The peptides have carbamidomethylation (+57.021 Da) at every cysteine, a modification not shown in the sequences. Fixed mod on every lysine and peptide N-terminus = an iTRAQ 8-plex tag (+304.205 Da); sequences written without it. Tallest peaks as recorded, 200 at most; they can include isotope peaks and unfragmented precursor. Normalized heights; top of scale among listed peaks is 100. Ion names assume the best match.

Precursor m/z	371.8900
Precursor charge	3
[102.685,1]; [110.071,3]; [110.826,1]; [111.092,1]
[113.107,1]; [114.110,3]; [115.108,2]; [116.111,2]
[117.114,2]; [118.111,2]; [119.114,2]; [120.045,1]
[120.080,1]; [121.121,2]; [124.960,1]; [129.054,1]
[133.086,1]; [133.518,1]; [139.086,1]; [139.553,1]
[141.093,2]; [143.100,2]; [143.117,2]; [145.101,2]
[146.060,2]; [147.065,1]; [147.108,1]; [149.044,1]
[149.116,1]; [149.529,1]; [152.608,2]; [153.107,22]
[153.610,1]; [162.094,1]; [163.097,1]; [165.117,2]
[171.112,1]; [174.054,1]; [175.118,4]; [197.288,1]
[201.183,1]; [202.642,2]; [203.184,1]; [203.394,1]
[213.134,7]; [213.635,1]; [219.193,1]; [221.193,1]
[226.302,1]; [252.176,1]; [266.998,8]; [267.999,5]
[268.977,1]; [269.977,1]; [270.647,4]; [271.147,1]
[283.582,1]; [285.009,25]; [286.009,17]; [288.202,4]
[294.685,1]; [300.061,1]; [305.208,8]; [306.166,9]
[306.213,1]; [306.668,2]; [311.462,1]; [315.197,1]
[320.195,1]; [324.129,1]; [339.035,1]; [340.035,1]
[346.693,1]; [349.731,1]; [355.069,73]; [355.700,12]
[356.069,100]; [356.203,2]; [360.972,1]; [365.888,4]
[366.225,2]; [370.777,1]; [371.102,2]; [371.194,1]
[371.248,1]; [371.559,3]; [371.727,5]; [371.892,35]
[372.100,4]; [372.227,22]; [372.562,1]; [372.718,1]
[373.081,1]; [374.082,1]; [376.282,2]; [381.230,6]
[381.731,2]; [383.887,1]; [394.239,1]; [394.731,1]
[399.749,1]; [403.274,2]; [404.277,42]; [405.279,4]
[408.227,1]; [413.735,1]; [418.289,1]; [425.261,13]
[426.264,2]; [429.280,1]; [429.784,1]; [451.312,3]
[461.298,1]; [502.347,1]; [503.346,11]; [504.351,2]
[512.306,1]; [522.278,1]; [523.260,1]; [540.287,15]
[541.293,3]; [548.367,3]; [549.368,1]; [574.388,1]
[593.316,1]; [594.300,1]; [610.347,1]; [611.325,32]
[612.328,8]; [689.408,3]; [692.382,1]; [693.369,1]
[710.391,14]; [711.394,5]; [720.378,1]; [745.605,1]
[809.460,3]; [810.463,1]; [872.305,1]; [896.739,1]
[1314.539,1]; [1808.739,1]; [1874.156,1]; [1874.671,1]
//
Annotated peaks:
* 175.118 = y1
* 288.202 = y2
* 425.261 = y3
* 213.134 = y3²⁺
* 540.287 = y4
* 270.647 = y4²⁺
* 611.325 = y5
* 306.166 = y5²⁺
* 710.391 = y6
* 355.700 = y6²⁺
* 404.277 = b1
* 503.346 = b2
* 574.388 = b3
* 689.408 = b4
* 413.735 = b5²⁺
* 522.278 = y4-H2O
* 523.260 = y4-NH3
* 593.316 = y5-H2O
* 594.300 = y5-NH3
* 692.382 = y6-H2O
* 693.369 = y6-NH3
* 346.693 = y6-H2O²⁺
* 376.282 = a1
* 365.888 = precursor-H2O³⁺
* 371.892 = precursor³⁺
* 324.129 = ADH internal
* 110.071 = Imm-H
* 113.107 = tag reporter
* 114.110 = tag reporter
* 115.108 = tag reporter
* 116.111 = tag reporter
* 117.114 = tag reporter
* 118.111 = tag reporter
* 119.114 = tag reporter
* 121.121 = tag reporter
* 213.635 = y3²⁺+i
* 271.147 = y4²⁺+i
* 306.668 = y5²⁺+i
* 356.203 = y6²⁺+i
* 366.225 = precursor-H2O³⁺+i
* 372.227 = precursor³⁺+i
* 372.562 = precursor³⁺+2i
* 405.279 = b1+i
* 426.264 = y3+i
* 504.351 = b2+i
* 541.293 = y4+i
* 612.328 = y5+i
* 711.394 = y6+i
Putative peptide: VVADHIR (fairly confident)
Mods: only the fixed ones; Intensity explained: 45%; Backbone bonds with an ion: 6 of 6; From protein: Alanine--tRNA ligase (PTTT1_LOCUS14719, A0A8J9T9Q1); Protein's organism: Phaeodactylum tricornutum; Observed mass: 1112.648 Da; Residues the ladder does not order: none

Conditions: Biological source: Phaeodactylum tricornutum. The sample: material: cells. Cleavage enzyme: trypsin. The mass spectrometer was LTQ Orbitrap Velos.